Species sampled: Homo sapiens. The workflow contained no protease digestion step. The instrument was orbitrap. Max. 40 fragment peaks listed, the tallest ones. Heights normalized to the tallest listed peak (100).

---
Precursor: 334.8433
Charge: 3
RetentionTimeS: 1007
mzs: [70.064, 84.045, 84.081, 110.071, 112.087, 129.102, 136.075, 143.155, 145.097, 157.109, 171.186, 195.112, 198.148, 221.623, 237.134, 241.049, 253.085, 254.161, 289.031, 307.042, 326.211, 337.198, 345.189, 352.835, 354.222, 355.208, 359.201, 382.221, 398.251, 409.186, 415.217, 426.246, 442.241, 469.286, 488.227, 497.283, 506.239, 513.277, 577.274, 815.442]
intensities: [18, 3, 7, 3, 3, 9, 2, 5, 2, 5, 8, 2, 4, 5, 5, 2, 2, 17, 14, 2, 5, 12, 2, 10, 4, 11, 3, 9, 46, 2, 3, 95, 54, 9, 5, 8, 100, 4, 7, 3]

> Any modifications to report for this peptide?
Yes; oxidation on M9.

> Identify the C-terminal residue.
That is methionine (M).

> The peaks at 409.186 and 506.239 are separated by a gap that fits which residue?
Between the peaks lies a gap of 97.053, matching proline (P), for which the residue mass is 97.053.

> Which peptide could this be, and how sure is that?
1. RPTAAPRSM(ox) - 0.99

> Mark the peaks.
y2 at 253.09 | y3 at 409.19 | y4 at 506.24 | y5 at 577.27 | b2 at 254.16 | b3 at 355.21 | b4 at 426.25 | b5 at 497.28 | y3-CH4SO at 345.19 | y4-CH4SO at 442.24 | y4-H2O at 488.23 | y5-CH4SO at 513.28 | b2-NH3 at 237.13 | b3-H2O at 337.20 | a4 at 398.25 | a5 at 469.29 | P immonium at 70.06 | R-NH3 immonium at 112.09

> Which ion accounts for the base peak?
The peak at m/z 506.239 belongs to y4, i.e. the last 4 residues (PRSM), charge 1+.

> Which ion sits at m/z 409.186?
m/z 409.186 = y3; the last 3 residues (RSM), charge 1+.